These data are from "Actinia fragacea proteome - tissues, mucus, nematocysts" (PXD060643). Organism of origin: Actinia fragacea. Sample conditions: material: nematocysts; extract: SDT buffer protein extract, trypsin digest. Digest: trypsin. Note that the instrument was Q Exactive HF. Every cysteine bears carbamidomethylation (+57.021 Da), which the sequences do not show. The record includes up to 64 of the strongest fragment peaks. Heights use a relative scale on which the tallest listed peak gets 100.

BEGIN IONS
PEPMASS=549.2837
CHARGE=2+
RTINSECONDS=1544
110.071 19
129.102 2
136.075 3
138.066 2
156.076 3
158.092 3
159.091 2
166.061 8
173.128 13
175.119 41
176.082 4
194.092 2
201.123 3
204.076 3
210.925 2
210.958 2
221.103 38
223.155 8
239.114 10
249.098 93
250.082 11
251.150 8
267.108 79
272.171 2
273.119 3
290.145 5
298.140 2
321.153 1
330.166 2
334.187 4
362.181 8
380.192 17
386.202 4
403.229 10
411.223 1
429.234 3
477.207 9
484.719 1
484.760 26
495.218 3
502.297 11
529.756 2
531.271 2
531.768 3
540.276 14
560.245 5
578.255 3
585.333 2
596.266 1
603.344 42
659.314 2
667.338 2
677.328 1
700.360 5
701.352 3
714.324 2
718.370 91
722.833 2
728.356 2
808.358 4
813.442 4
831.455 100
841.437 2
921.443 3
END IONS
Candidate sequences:
  EHIDTVLDR | 99%
Molecular formula: C46H76N14O17; Calculated mass: 1096.5513 Da; Precursor mass error: +1.4 ppm; Share of listed intensity explained: 83%; Bonds covered: 8 of 8; Protein match: Tubulin alpha chain (LOC116294080, A0A6P8HPB0); Position in protein: 38-46; Observed mass: 1096.553 Da
Explained peaks:
  175.119 y1
  290.145 y2
  403.229 y3
  502.297 y4
  603.344 y5
  718.370 y6
  831.455 y7
  484.760 y8++
  267.108 b2
  380.192 b3
  495.218 b4
  596.266 b5
  158.092 y1-NH3
  273.119 y2-NH3
  386.202 y3-NH3
  585.333 y5-H2O
  700.360 y6-H2O
  813.442 y7-H2O
  249.098 b2-H2O
  362.181 b3-H2O
  477.207 b4-H2O
  578.255 b5-H2O
  677.328 b6-H2O
  239.114 a2
  540.276 p-H2O++
  173.128 TV-CO internal
  201.123 TV internal
  223.155 HI-CO internal
  251.150 HI internal
  330.166 IDT internal
  429.234 IDTV internal
  110.071 imm. H